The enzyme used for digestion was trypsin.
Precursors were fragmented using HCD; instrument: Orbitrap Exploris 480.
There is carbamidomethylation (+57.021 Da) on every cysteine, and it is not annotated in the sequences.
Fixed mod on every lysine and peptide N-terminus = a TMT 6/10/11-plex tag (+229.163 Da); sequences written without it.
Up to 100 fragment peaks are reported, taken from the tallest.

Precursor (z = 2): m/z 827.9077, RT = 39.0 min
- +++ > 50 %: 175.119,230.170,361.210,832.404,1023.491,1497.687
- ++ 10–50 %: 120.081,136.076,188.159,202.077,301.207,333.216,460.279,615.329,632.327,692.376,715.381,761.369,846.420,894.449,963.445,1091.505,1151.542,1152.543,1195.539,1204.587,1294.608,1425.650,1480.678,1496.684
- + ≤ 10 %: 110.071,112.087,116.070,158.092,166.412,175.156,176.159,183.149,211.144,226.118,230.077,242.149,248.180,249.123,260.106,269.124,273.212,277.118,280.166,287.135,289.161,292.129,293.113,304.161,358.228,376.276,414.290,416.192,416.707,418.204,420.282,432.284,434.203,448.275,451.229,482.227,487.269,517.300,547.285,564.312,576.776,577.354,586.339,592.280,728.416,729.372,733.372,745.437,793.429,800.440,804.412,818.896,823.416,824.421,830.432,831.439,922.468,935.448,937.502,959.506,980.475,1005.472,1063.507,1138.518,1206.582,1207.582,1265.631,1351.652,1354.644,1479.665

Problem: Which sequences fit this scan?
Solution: MVGDEAMQLFER
ID confidence: 99%
Other contenders: none found

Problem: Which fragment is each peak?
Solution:
mz,ion
175.119,y1
304.161,y2
451.229,y3
564.312,y4
692.376,y5
823.416,y6
894.449,y7
1023.491,y8
1138.518,y9
1195.539,y10
1294.608,y11
361.210,b1
460.279,b2
517.300,b3
632.327,b4
761.369,b5
832.404,b6
963.445,b7
1091.505,b8
1204.587,b9
1351.652,b10
158.092,y1-NH3
287.135,y2-NH3
434.203,y3-NH3
547.285,y4-NH3
1005.472,y8-H2O
333.216,a1
432.284,a2
733.372,a5
804.412,a6
935.448,a7
1063.507,a8
818.896,precursor-H2O(2+)
242.149,internal-QL
249.123,internal-FE-CO
260.106,internal-MQ
277.118,internal-FE
112.087,imm R-NH3
120.081,imm F
230.170,whole tag

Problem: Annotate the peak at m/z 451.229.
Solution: m/z 451.229, ion y3, the last 3 residues (FER), charge 1+.

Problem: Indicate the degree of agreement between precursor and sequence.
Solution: Using the theoretical m/z of 827.9102, one obtains an error of -3.0 ppm.